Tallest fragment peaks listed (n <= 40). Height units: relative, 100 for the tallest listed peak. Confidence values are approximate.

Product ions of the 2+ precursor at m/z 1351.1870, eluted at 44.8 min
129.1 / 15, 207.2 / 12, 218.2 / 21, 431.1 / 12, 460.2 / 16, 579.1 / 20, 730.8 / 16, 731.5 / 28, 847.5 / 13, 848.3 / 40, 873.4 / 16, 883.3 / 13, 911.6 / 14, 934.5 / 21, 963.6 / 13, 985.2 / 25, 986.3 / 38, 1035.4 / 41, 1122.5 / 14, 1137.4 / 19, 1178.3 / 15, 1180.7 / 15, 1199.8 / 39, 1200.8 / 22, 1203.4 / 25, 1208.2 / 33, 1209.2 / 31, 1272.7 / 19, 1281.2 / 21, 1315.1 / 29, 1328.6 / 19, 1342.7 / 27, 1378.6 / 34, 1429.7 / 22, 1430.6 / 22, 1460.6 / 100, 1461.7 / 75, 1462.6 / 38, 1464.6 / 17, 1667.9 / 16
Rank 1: RSSTSQTVSTPAPEPVIDSTEAIEAK
Confidence in the match: 0.90
Alternatives: n/a
Calculated monoisotopic mass: 2700.3454 Da; Error: +5.2 ppm; Matched intensity: 28%; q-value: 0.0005; Protein match: Nucleoprotein TPR (Tpr, F6ZDS4); Taxon: Mus musculus; Measured neutral mass: 2700.359 Da; Residues the ladder does not order: R1-V8, P11-A12, P13-E14, P15-I17, S19-A22, A25-K26
Annotated peaks:
129.1 / 15 y(1)-H2O or a(1), 207.2 / 12 none, 218.2 / 21 y(2), 431.1 / 12 none, 460.2 / 16 y(4), 579.1 / 20 none, 730.8 / 16 none, 731.5 / 28 none, 847.5 / 13 b(8), 848.3 / 40 y(8), 873.4 / 16 none, 883.3 / 13 none, 911.6 / 14 none, 934.5 / 21 b(9), 963.6 / 13 y(9), 985.2 / 25 none, 986.3 / 38 none, 1035.4 / 41 b(10), 1122.5 / 14 none, 1137.4 / 19 none, 1178.3 / 15 b(23) 2+, 1180.7 / 15 none, 1199.8 / 39 none, 1200.8 / 22 none, 1203.4 / 25 b(12), 1208.2 / 33 none, 1209.2 / 31 none, 1272.7 / 19 y(12), 1281.2 / 21 none, 1315.1 / 29 none, 1328.6 / 19 none, 1342.7 / 27 none, 1378.6 / 34 none, 1429.7 / 22 b(14), 1430.6 / 22 b(14) isotope, 1460.6 / 100 none, 1461.7 / 75 none, 1462.6 / 38 none, 1464.6 / 17 none, 1667.9 / 16 none

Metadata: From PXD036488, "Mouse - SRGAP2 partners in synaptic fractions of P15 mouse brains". The material is from Mus musculus. The sample was digested using trypsin. Peptides were fragmented with HCD and the spectra were recorded on Orbitrap Fusion. Fragment masses are of low resolution, good to about 0.5 m/z.